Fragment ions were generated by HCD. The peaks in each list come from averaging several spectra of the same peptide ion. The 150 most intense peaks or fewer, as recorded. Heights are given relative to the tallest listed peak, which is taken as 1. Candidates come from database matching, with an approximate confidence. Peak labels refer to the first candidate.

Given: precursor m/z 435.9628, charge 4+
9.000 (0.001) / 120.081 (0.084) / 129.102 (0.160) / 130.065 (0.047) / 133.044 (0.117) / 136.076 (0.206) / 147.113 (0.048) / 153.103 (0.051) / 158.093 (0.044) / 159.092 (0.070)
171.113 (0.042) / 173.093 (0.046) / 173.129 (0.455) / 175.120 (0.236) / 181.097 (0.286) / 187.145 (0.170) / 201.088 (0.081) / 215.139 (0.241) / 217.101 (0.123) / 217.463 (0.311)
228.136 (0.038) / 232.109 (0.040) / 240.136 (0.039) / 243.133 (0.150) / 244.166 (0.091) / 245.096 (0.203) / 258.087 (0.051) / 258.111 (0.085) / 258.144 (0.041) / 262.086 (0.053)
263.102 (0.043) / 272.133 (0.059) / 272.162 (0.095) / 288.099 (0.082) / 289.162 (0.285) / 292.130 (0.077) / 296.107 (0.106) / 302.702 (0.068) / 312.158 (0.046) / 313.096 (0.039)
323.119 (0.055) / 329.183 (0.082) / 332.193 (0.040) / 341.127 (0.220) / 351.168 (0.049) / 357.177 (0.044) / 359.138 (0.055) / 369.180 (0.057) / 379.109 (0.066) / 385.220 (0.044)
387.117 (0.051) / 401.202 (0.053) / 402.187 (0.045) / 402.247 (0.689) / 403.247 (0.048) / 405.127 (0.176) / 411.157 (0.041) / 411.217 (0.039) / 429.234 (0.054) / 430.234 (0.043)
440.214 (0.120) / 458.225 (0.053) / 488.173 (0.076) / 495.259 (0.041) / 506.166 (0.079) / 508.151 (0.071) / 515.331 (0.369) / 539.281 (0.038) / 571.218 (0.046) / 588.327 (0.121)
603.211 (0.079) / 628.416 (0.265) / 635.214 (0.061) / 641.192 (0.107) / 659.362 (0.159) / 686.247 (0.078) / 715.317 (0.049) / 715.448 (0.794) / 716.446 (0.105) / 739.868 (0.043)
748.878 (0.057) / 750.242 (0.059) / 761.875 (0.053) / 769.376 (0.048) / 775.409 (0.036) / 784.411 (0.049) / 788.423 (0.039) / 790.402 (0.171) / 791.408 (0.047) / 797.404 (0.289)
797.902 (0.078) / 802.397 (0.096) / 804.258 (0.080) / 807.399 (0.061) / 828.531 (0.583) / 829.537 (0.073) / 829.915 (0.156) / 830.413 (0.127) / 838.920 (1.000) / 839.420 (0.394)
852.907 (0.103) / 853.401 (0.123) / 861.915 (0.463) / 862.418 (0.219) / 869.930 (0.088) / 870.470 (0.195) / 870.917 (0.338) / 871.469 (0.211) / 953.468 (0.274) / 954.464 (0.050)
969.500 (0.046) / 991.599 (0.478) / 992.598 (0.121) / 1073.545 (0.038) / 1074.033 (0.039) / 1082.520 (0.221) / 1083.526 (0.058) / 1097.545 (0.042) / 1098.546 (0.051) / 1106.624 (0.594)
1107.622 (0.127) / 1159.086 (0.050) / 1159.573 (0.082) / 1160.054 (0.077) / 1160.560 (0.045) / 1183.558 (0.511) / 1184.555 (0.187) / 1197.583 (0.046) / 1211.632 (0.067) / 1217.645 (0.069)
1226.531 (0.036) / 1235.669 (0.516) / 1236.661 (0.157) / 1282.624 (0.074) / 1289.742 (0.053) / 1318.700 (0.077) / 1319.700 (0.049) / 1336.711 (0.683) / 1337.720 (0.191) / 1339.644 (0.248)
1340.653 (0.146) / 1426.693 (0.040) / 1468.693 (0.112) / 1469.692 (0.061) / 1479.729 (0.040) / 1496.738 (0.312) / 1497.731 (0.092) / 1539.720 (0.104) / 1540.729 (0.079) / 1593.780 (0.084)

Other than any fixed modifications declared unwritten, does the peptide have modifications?
Yes: oxidation on M1 and carbamidomethylation on C3.

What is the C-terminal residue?
That is arginine (R).

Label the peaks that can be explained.
imm. C(cam) 133.044, imm. Y 136.076, y1-NH3 158.093, y1 175.120, b2-CH4SO 181.097, a2 217.101, internal LN 228.136, b2 245.096, internal PC(+57.02) 258.087, internal C(+57.02)T 262.086, y2-NH3 272.133, y2 289.162, b3-CH4SO 341.127, internal PC(+57.02)T 359.138, y3-NH3 385.220, b3-H2O 387.117, y3 402.247, y3 iso1 403.247, b3 405.127, y4 515.331, b5-CH4SO 571.218, internal PC(+57.02)TED 603.211, y5 628.416, b5 635.214, b6-CH4SO 686.247, y6 715.448, y6 iso1 716.446, y12-H2O++ 739.868, y12++ 748.878, b6 750.242, y13++ 797.404, y13++ iso1 797.902, y7 828.531, y7 iso1 829.537, p++ 870.917, y8 991.599, y8 iso1 992.598, y9 1106.624, y9 iso1 1107.622, y10-H2O 1217.645, y10 1235.669, y10 iso1 1236.661, y11-H2O 1318.700, y11-H2O iso1 1319.700, y11 1336.711, y11 iso1 1337.720, y12-NH3 1479.729, y12 1496.738, y12 iso1 1497.731

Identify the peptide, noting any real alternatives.
M(+15.99)PC(+57.02)TEDYLSLILNR
Est. probability: 99%